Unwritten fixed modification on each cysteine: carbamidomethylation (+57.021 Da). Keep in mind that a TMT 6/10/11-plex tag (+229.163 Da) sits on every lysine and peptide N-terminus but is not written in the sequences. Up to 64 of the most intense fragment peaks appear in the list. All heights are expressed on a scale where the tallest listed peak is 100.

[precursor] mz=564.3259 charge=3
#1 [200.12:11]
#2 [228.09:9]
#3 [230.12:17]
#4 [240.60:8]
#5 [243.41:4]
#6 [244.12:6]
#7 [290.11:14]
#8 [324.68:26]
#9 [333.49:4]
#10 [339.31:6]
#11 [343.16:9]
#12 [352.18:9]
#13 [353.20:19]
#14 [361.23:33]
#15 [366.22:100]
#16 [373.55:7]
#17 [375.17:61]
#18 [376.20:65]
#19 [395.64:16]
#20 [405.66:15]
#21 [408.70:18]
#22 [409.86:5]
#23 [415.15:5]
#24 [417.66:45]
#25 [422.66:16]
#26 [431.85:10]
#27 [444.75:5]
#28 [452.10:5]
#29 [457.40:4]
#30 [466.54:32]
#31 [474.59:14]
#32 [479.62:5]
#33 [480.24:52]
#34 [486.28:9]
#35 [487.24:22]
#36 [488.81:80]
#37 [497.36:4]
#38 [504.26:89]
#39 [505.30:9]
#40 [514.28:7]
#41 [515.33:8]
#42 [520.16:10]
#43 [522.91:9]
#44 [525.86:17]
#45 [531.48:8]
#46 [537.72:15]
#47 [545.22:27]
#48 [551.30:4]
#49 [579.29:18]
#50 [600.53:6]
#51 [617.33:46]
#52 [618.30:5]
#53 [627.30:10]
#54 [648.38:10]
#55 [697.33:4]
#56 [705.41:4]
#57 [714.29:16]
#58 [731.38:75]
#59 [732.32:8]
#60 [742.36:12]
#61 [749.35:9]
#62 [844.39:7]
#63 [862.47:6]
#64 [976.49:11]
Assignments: y1 +K (376.20) | y2 +Q (504.26) | y3 +L (617.33) | y4 +N (731.38) | y4++ (366.22) | y5 +I (844.39) | y5++ (422.66) | b1 +L (343.16) | b2 +H (480.24) | b2++ (240.60) | b3 +V (579.29) | b3++ (290.11) | b4++ +S(ph) (373.55) | b7++ +TIN (537.72) | y2-H2O (486.28) | y2-NH3 (487.24) | b4-H3PO4 (648.38) | b4-H3PO4++ (324.68) | b5-H3PO4 (749.35) | b5-H3PO4++ (375.17) | b5-H2O++ (415.15) | b6-H3PO4 (862.47) | b6-H3PO4++ (431.85) | b7-H3PO4 (976.49) | b7-H3PO4++ (488.81) | b8-H3PO4++ (545.22) | a3 (551.30) | y2 M+1 (505.30) | y3 M+1 (618.30) | y4 M+1 (732.32)
Best hit: LHVS(ph)TINLQK (prob. 95%)
PTMs: phosphorylation on S4
Chemical formula: C67[13C]8H130N17[15N]2O22P
Calculated monoisotopic mass: 1689.9585 Da
Precursor error: -1.5 ppm
Matched intensity: 67%
From protein: Serine/threonine-protein kinase mTOR (MTOR, P42345)
Protein positions: 1258-1267
Order taken from the database: none

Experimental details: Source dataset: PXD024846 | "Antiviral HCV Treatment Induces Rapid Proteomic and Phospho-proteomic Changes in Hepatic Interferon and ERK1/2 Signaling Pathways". Species of origin: Homo sapiens. Recorded for this sample: material: liver biopsy; clinical group: chronic hepatitis C virus infection; treatment: before and after direct-acting antiviral therapy mixed in TMT plex. Analysis was carried out on Orbitrap Fusion. Fragment m/z values are accurate only to about 0.5.